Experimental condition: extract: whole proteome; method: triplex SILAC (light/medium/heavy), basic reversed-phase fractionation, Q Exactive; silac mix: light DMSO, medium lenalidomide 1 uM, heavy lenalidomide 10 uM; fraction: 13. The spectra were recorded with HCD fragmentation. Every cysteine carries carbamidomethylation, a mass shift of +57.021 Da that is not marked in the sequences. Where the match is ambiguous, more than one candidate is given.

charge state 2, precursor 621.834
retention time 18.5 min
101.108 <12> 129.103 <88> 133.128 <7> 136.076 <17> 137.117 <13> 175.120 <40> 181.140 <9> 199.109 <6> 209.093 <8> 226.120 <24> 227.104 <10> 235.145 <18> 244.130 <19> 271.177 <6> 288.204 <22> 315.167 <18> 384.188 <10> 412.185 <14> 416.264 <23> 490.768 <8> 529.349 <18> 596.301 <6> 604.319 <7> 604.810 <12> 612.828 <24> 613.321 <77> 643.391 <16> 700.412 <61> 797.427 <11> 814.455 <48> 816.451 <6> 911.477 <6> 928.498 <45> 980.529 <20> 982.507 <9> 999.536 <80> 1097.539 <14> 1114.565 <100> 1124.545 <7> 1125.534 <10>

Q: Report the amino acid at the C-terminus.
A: R, arginine.

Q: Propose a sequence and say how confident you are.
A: KDANNGNLQLR (99%)

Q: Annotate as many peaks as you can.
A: 175.120 y1 | 288.204 y2 | 416.264 y3 | 529.349 y4 | 643.391 y5 | 700.412 y6 | 814.455 y7 | 928.498 y8 | 999.536 y9 | 1114.565 y10 | 244.130 b2 | 315.167 b3 | 271.177 y2-NH3 | 797.427 y7-NH3 | 911.477 y8-NH3 | 982.507 y9-NH3 | 1097.539 y10-NH3 | 226.120 b2-H2O | 227.104 b2-NH3 | 412.185 b4-NH3 | 101.108 a1 | 612.828 precursor-H2O^2+ | 613.321 precursor-NH3^2+

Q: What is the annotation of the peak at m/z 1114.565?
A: m/z 1114.565, ion y10, the last 10 residues (DANNGNLQLR), charge 1+.

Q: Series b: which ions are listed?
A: b2 and b3.

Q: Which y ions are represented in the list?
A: y1, y2, y3, y4, y5, y6, y7, y8, y9 and y10.

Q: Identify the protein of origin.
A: Lupus La protein (SSB, P05455), residues 287 to 297.